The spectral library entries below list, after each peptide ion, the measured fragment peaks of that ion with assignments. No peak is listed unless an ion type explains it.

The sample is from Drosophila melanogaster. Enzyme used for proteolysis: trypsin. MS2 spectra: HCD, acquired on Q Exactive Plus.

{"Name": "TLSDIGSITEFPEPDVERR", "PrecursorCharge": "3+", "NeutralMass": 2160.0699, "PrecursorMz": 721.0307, "ms2": {"175.119": [15.9, "y1"], "187.144": [81.9, "a2"], "201.124": [12.6, "internal LS"], "215.139": [24.9, "b2"], "229.118": [9.9, "internal DI"], "399.186": [5.5, "b4-H2O"], "417.198": [11.3, "b4"], "559.334": [7.8, "y4"], "572.791": [7.7, "y9^2+"], "687.836": [10.9, "y11^2+"], "688.338": [12.1, "y11^2+ isotope"], "744.380": [12.0, "y12^2+"], "771.405": [5.0, "y6"], "787.894": [14.1, "y13^2+"], "816.405": [68.0, "y14^2+"], "872.947": [26.5, "y15^2+"], "930.461": [18.4, "y16^2+"], "964.969": [6.5, "y17-H2O^2+"], "973.976": [100.0, "y17^2+"], "1030.512": [6.0, "y18^2+"]}}
Probability: 0.99

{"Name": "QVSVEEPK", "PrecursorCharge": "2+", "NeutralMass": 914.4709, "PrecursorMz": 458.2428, "ms2": {"70.066": [38.1, "immonium P"], "72.082": [60.7, "immonium V"], "84.045": [17.8, "immonium E-H2O"], "84.082": [35.7, "immonium K-NH3"], "101.071": [12.5, "a1"], "101.108": [4.1, "immonium K"], "102.055": [9.1, "immonium E"], "129.102": [52.1, "y1-H2O"], "130.086": [7.4, "y1-NH3"], "147.113": [24.8, "y1"], "159.113": [24.8, "internal VS-CO"], "187.108": [10.2, "internal VS"], "200.140": [33.5, "a2"], "210.124": [11.3, "b2-H2O"], "211.108": [12.4, "b2-NH3"], "226.155": [10.7, "y2-H2O"], "228.134": [8.0, "b2"], "244.166": [77.3, "y2"], "259.092": [4.2, "internal EE"], "297.156": [5.1, "b3-H2O"], "298.139": [5.5, "b3-NH3"], "344.679": [6.2, "y6^2+"], "355.197": [11.3, "y3-H2O"], "373.208": [7.1, "y3"], "449.238": [100.0, "precursor-H2O^2+"], "484.241": [10.2, "y4-H2O"], "502.251": [39.5, "y4"], "525.268": [8.0, "b5-H2O"], "601.319": [10.8, "y5"], "654.308": [17.2, "b6-H2O"], "688.351": [48.0, "y6"]}}
Probability: 0.99